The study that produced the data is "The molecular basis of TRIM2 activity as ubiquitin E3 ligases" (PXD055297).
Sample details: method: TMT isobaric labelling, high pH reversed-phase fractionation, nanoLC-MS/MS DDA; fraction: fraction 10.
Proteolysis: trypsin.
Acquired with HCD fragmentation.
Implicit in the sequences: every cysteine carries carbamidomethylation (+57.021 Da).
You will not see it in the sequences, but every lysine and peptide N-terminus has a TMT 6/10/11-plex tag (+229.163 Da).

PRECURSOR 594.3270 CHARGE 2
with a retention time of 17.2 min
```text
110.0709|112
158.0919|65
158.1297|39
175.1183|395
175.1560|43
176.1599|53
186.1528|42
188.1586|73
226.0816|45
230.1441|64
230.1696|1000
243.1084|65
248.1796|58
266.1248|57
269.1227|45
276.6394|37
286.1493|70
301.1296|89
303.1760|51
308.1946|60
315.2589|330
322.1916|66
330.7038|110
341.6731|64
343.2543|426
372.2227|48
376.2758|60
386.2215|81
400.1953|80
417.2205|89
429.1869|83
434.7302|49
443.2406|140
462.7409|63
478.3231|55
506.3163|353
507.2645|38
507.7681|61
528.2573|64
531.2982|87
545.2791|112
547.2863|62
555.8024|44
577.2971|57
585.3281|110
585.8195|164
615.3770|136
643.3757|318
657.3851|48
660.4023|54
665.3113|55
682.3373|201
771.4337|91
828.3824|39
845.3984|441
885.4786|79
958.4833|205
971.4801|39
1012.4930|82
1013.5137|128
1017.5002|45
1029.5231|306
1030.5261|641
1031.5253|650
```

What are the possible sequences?
1) IYHQNQR, probability 0.99

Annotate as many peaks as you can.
[(175.12, "y1"), (303.18, "y2"), (417.22, "y3"), (545.28, "y4"), (682.34, "y5"), (341.67, "y5++"), (845.40, "y6"), (343.25, "b1"), (506.32, "b2"), (643.38, "b3"), (771.43, "b4"), (386.22, "b4++"), (885.48, "b5"), (443.24, "b5++"), (507.26, "b6++"), (158.09, "y1-NH3"), (286.15, "y2-NH3"), (400.20, "y3-NH3"), (528.26, "y4-NH3"), (665.31, "y5-NH3"), (828.38, "y6-NH3"), (434.73, "b5-NH3++"), (315.26, "a1"), (478.32, "a2"), (615.38, "a3"), (585.33, "prec-H2O++"), (585.82, "prec-NH3++"), (243.11, "internal QN"), (266.12, "internal HQ"), (301.13, "internal YH"), (429.19, "internal YHQ"), (110.07, "imm. H"), (230.17, "cleaved tag")]

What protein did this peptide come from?
A-type voltage-gated potassium channel KCND1 (KCND1, Q9NSA2, Homo sapiens), residues 414 to 420; number of other genes with the same peptide: 5.

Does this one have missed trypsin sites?
No missed cleavages.

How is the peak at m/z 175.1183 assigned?
The annotation at m/z 175.1183 is y1, which stands for the last residue (R), charge 1+.

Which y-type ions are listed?
y1, y2, y3, y4, y5 and y6.